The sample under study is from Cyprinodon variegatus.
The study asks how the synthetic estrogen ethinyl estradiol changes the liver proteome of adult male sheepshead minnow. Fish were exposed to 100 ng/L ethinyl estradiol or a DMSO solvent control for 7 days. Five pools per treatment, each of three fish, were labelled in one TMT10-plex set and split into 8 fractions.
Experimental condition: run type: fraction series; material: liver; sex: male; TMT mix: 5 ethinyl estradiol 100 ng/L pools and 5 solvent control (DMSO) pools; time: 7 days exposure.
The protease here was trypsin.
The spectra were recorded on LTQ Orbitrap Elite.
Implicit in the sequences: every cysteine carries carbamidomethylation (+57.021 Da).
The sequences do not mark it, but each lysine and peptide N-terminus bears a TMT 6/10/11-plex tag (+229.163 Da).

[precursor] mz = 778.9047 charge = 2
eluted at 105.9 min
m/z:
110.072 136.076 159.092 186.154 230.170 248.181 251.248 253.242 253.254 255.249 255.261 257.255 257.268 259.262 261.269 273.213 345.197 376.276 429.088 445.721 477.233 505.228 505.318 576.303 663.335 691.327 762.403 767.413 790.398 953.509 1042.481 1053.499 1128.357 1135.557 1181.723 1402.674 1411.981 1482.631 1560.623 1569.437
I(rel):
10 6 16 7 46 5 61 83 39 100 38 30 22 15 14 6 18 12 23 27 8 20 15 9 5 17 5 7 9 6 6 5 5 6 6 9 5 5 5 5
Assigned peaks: 376.28 -> y1 +K, 505.32 -> y2 +E, 767.41 -> y4 +FD, 953.51 -> y6 +SV, 345.20 -> b1 +D, 505.23 -> b2 +C, 691.33 -> b4 +VS, 790.40 -> b5 +V, 477.23 -> a2, 576.30 -> a3, 663.34 -> a4, 762.40 -> a5, 230.17 -> tag ion
Leading candidate: DCVSVFDEK 99%
Molecular formula: C62[13C]8H111N13[15N]2O22S
Calculated mass: 1555.7958 Da
Precursor mass error: -0.6 ppm
Backbone bonds with an ion: 7 of 8
Source protein: Beta-microseminoprotein (A0A3Q2CTC4)
Protein positions: 71-79
Measured neutral mass: 1555.795 Da